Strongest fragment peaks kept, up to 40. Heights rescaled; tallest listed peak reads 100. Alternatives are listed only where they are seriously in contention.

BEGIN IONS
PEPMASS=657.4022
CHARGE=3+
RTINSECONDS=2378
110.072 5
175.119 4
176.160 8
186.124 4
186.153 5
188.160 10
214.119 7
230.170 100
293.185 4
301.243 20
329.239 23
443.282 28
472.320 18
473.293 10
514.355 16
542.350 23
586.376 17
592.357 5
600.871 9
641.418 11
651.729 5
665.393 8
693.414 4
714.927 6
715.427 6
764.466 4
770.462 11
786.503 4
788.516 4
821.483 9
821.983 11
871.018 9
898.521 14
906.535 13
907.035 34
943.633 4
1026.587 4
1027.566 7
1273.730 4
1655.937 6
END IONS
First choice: [TMT6plex]-VNVVEQEK[TMT6plex]ID[Dehydrated]K[TMT6plex]
P(correct): 90%
Mods: a TMT 6/10/11-plex tag on the N-terminus, a TMT 6/10/11-plex tag on K8, dehydration on D10 and a TMT 6/10/11-plex tag on K11; Chemical formula: C80[13C]12H155N18[15N]3O25; Theoretical neutral mass: 1969.1817 Da; Precursor mass error: +1.6 ppm; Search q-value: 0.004
Labelled peaks:
186.12: internal-NV-CO
214.12: internal-NV
230.17: intact tag
301.24: a1
329.24: b1
443.28: b2
472.32: y4²⁺
473.29: y2
514.36: a3
542.35: b3
586.38: y3
592.36: y6-NH3²⁺
600.87: y6²⁺
641.42: b4
651.73: precursor-NH3³⁺
665.39: y7²⁺
714.93: y8²⁺
715.43: y8²⁺ isotope
764.47: y9²⁺
770.46: b5
821.48: y10²⁺
821.98: y10²⁺ isotope
898.52: b6
943.63: y4
1027.57: b7

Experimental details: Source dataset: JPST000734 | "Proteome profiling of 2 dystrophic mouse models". In terms of species, the sample is from Mus musculus. Enzyme: trypsin. The fragmentation method was HCD, and the measurements were made on Q Exactive.